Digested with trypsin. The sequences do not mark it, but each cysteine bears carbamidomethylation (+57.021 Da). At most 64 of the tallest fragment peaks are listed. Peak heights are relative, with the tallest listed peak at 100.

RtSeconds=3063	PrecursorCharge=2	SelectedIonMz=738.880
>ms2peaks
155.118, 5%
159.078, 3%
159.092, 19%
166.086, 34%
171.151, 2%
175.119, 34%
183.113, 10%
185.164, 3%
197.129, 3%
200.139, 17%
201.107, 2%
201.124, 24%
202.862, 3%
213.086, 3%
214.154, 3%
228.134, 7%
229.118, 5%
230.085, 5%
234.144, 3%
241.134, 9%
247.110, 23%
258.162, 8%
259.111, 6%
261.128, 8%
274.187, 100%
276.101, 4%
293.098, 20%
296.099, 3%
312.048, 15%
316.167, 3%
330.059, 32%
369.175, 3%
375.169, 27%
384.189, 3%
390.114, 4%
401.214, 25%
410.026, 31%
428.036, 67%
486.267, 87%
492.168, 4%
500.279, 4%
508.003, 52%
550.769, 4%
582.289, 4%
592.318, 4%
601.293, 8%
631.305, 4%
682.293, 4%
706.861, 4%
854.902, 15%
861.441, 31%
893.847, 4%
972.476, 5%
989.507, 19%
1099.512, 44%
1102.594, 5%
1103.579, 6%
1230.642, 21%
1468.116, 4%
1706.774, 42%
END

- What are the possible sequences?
  VM(ox)QLQFIDPDVR (confidence 99%)

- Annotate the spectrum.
  y1 at 175.119, y2 at 274.187, y4 at 486.267, y5 at 601.293, y7 at 861.441, y8 at 989.507, y9 at 1102.594, y10 at 1230.642, b2 at 247.110, b3 at 375.169, y8-NH3 at 972.476, b2-CH4SO at 183.113

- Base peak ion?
  Identity of m/z 274.187: y2 - the last 2 residues (VR), charge 1+.